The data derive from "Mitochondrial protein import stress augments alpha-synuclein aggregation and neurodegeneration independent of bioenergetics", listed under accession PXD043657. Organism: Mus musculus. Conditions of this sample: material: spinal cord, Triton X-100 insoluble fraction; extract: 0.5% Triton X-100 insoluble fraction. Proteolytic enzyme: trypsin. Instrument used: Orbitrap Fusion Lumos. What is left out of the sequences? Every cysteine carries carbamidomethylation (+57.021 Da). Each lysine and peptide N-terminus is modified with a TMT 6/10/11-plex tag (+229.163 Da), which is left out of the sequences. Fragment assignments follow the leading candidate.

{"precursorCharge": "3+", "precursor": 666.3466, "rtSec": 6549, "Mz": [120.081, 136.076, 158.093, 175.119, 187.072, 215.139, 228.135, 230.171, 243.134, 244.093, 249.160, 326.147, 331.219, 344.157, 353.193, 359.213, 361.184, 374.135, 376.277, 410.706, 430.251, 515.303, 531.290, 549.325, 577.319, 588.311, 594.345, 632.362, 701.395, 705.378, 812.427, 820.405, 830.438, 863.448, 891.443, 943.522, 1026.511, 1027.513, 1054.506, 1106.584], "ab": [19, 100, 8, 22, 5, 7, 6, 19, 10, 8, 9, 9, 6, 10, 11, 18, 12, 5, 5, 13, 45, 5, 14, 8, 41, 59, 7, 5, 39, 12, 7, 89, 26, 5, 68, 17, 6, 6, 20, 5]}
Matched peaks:
120.081  imm(F)
136.076  imm(Y)
158.093  y1-NH3+
175.119  y1+
187.072  internal N(+0.98)A
215.139  internal LE-CO
228.135  internal LGG
230.171  intact tag
243.134  internal LE
244.093  internal QN(+0.98)
331.219  a1+
344.157  y3-NH3+
359.213  b1+
361.184  y3+
430.251  b2+
531.290  y5+
549.325  a3+
577.319  b3+
588.311  y6+
701.395  y7+
705.378  b4+
812.427  y8-H2O+
820.405  b5+
830.438  y8+
863.448  a6+
891.443  b6+
943.522  y9+
1026.511  a7+
1027.513  a7+ isotope
1054.506  b7+
1106.584  y10+
Candidate: EAFQN(+0.98)AYLELGGLGER (high)
Modified residues: deamidation on N5
Molecular formula: C86[13C]4H138N21[15N]O29
Calculated monoisotopic mass: 1996.0105 Da
Precursor error: +3.8 ppm
Cleavages seen: 13 of 15
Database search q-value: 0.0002
Observed mass: 1996.018 Da
Stretches of unproven order: G12-L13, G14-E15